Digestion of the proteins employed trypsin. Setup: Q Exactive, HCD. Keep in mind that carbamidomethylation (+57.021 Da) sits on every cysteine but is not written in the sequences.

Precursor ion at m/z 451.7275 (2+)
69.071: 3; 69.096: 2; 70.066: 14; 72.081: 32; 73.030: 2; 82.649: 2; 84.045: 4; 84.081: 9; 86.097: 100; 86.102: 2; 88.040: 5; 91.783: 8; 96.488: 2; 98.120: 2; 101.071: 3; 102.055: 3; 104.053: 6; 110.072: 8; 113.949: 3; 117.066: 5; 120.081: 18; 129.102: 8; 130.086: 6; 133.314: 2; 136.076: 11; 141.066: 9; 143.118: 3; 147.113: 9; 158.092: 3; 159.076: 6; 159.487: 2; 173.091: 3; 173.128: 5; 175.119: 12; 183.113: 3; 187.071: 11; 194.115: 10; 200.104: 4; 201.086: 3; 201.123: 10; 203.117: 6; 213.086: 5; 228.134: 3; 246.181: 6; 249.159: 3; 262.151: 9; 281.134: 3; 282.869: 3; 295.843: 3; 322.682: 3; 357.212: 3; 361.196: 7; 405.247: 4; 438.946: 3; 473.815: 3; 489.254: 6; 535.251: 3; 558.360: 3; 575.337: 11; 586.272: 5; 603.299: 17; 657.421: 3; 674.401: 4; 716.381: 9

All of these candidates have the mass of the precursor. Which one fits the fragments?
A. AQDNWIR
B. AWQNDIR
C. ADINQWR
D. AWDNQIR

C fits best. Matched b and y ions per candidate: 2 for A, 1 for B, 6 for C and 1 for D.

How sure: confident
Matched peaks: immonium Q-NH3 (84.05), immonium L/I (86.10), immonium D (88.04), immonium Q (101.07), y1-NH3 (158.09), a2 (159.08), y1 (175.12), b2 (187.07), y2 (361.20), y3 (489.25), y4-NH3 (586.27), y4 (603.30), y5 (716.38)